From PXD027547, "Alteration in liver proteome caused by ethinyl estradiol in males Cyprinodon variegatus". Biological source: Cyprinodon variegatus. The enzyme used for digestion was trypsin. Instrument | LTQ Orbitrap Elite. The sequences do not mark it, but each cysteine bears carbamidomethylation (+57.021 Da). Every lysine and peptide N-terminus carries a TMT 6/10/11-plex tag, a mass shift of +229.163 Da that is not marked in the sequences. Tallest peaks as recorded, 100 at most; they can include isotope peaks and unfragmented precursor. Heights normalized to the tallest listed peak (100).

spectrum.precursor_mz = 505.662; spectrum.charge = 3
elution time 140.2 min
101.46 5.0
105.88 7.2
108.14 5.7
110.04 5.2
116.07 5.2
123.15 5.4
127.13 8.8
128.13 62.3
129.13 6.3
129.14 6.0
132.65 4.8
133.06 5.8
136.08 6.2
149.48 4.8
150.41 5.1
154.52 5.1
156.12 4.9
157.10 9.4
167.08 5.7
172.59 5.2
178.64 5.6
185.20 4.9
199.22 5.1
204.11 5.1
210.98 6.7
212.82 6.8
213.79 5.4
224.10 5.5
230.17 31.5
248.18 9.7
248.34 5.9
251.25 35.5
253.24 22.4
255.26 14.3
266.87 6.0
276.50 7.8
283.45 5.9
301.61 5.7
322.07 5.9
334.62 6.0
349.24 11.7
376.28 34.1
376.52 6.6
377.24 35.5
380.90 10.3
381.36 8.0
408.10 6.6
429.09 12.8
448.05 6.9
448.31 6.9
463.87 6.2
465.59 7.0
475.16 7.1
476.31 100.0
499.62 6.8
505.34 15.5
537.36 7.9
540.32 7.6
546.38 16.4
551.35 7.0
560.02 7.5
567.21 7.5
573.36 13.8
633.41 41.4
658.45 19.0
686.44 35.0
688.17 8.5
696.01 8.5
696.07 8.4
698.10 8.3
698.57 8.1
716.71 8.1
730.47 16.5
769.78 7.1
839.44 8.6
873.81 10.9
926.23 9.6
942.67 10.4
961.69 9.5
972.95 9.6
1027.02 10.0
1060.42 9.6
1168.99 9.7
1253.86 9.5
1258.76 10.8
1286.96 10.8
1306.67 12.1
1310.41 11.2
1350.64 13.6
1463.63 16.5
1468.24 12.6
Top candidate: FVPIVPSGIK, high
Theoretical neutral mass: 1513.9638 Da
Bond coverage: 8 of 9
Taxon: Cyprinodon variegatus
Explained peaks: 376.28 [y1]; 546.38 [y3]; 633.41 [y4]; 730.47 [y5]; 377.24 [b1]; 476.31 [b2]; 573.36 [b3]; 686.44 [b4]; 349.24 [a1]; 448.31 [a2]; 658.45 [a4]; 230.17 [intact tag]; 127.13 [reporter]; 128.13 [reporter]; 129.13 [reporter]; 129.14 [reporter]